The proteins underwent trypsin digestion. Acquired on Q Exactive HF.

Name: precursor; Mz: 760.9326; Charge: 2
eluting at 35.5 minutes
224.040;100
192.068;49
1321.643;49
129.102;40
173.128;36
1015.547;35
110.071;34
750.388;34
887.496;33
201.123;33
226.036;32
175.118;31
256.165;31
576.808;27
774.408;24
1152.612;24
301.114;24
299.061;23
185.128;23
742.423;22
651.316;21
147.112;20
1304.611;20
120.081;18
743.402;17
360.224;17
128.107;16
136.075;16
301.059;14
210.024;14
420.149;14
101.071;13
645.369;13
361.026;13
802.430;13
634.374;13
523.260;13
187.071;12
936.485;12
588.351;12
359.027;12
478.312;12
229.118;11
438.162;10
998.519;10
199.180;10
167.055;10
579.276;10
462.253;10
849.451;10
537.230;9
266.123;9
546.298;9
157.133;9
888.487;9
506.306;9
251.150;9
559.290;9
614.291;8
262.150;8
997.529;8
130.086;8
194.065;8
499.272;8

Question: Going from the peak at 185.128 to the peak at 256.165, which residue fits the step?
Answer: The spacing of 71.037 matches alanine (A), whose residue mass is 71.037.

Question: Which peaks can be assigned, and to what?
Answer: 101.071 -> imm Q, 110.071 -> imm H, 157.133 -> a(2), 175.118 -> y(1), 185.128 -> b(2), 256.165 -> b(3), 262.150 -> y(2), 478.312 -> a(5), 499.272 -> y(9)-18^2, 506.306 -> b(5), 546.298 -> y(5), 576.808 -> y(10)^2, 645.369 -> y(6), 774.408 -> y(7), 887.496 -> y(8), 998.519 -> y(9)-17, 1015.547 -> y(9), 1152.612 -> y(10)

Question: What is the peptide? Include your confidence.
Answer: ALALHQIEVGNISR
Conf.: very strong, 99%

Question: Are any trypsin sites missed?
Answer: Missed cleavages: none.